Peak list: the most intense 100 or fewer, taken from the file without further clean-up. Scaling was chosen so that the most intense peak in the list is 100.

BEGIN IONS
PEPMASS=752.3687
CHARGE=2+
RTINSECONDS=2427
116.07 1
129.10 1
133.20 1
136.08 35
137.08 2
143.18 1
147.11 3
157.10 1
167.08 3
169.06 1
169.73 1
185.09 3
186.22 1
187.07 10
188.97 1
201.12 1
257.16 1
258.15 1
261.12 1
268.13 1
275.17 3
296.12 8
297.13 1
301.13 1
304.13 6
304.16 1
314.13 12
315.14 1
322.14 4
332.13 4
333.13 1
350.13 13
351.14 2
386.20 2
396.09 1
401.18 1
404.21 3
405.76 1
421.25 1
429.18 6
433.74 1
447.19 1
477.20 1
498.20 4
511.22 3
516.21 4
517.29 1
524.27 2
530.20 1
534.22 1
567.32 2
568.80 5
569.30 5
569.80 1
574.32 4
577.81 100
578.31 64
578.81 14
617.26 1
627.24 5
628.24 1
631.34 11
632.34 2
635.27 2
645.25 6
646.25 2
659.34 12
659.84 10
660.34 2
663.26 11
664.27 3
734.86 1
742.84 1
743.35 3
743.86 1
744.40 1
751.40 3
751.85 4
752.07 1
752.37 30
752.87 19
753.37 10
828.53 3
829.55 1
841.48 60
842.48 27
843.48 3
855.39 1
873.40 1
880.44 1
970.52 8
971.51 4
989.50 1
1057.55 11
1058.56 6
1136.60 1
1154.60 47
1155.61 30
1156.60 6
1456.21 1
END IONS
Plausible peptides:
  EGYPSEPLGGLEQK | very high
Molecular formula: C66H102N16O24; Precursor error: -1.6 ppm; Explained intensity: 91%; Protein: Protein FAM234B (FAM234B, A2RU67); Order not fixed by the main ion series: E1-G2, P7-L8
Fragment matches:
y(1)	147.11
y(2)	275.17
y(3)	404.21
y(4)	517.29
y(5)	574.32
y(6)	631.34
y(8)	841.48
y(8)++	421.25
y(9)	970.52
y(10)	1057.55
y(11)	1154.60
y(11)++	577.81
y(12)++	659.34
b(2)	187.07
b(3)	350.13
b(4)	447.19
b(5)	534.22
b(6)	663.26
b(8)	873.40
y(1)-H2O	129.10
y(2)-H2O	257.16
y(2)-NH3	258.15
y(3)-H2O	386.20
y(11)-H2O	1136.60
y(11)-H2O++	568.80
b(2)-H2O	169.06
b(3)-H2O	332.13
b(4)-H2O	429.18
b(5)-H2O	516.21
b(6)-H2O	645.25
b(8)-H2O	855.39
a(3)	322.14
a(6)	635.27
parent++	752.37
PS-CO internal	157.10
PS-H2O internal	167.08
PS internal	185.09
YP internal	261.12
PSE-H2O internal	296.12
PSE internal	314.13
YPSE internal	477.20
PSEPL internal	524.27
PLGGLE internal	567.32
immonium Y	136.08
immonium Y iso1	137.08
PSE-H2O internal iso1	297.13
PSE internal iso1	315.14
b(3)-H2O iso1	333.13
b(3) iso1	351.14
y(11)-H2O++ iso1	569.30
y(11)-H2O++ iso2	569.80
y(11)++ iso1	578.31
y(11)++ iso2	578.81
y(6) iso1	632.34
b(6)-H2O iso1	646.25
y(12)++ iso1	659.84
y(12)++ iso2	660.34
b(6) iso1	664.27
parent++ iso1	752.87
parent++ iso2	753.37
y(8) iso1	842.48
y(8) iso2	843.48
y(10) iso1	1058.56
y(11) iso1	1155.61

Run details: The sample was sourced from Homo sapiens. Ions fragmented via HCD.